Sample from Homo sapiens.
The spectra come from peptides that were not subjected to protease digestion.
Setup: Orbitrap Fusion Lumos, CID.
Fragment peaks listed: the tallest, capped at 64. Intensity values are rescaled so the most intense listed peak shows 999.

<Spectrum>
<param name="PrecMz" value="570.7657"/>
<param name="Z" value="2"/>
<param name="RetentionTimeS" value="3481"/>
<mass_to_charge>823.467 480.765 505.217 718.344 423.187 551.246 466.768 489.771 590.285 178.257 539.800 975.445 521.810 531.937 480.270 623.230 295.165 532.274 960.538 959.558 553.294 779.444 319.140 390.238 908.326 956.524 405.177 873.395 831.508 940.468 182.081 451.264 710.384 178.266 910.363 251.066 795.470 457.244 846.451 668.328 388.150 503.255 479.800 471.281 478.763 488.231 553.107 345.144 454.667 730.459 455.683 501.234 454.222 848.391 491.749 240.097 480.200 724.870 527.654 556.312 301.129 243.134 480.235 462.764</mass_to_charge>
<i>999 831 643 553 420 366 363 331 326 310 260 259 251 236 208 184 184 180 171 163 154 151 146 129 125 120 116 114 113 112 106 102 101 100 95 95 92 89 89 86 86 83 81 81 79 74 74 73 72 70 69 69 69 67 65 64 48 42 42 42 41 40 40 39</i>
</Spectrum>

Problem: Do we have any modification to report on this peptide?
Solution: The answer is yes: oxidation on M4.

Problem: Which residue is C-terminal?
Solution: That is phenylalanine (F).

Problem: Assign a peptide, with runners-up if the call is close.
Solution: LESM(+15.99)IQEQF
Posterior probability: 99%
Could also be: none in contention

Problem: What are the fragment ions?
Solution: 423.187 y3 | 551.246 y4 | 243.134 b2 | 590.285 b5 | 718.344 b6 | 975.445 b8 | 405.177 y3-H2O

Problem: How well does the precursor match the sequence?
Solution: Since the calculated m/z is 570.7657, the error works out to 0.0 ppm.

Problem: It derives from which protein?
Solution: Alpha-adducin (ADD1, P35611), residues 71 to 79.